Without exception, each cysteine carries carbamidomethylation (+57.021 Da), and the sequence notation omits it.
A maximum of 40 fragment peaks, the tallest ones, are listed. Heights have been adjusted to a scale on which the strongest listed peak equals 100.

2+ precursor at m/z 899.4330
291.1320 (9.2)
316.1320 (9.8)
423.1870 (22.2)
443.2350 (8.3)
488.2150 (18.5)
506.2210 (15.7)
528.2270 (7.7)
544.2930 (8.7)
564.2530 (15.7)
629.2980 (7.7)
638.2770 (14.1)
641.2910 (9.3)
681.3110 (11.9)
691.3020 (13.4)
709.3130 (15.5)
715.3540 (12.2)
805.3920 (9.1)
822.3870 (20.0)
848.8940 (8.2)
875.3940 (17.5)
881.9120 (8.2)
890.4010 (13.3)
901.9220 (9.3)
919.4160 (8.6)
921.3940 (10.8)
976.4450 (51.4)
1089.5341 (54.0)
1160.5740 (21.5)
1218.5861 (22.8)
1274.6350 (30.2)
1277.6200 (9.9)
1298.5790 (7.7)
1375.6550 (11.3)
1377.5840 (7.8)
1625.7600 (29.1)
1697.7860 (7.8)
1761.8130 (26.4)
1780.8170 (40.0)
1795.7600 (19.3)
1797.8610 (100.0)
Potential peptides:
- TAYSTGGAITN[Ammonia-loss]AYTNGPR - 0.70
Neutral mass: 1796.851 Da
What each peak is:
443.2350	y(4)
544.2930	y(5)
875.3940	y(8)
976.4450	y(9)
1089.5341	y(10)
1160.5740	y(11)
1274.6350	y(13)
1375.6550	y(14)
1625.7600	y(16)
848.8940	y(17)++
423.1870	b(4)
638.2770	b(7)
709.3130	b(8)
822.3870	b(9)
629.2980	y(13)-NH3++
506.2210	b(5)-H2O
691.3020	b(8)-H2O
890.4010	parent-H2O++

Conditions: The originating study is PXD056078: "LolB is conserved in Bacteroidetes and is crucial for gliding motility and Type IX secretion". Sample from Flavobacterium johnsoniae. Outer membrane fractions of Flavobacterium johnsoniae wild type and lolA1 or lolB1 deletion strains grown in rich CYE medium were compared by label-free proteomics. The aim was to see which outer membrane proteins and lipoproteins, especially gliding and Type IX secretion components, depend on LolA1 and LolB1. Digestion enzyme: trypsin. Note that the instrument was timsTOF Pro.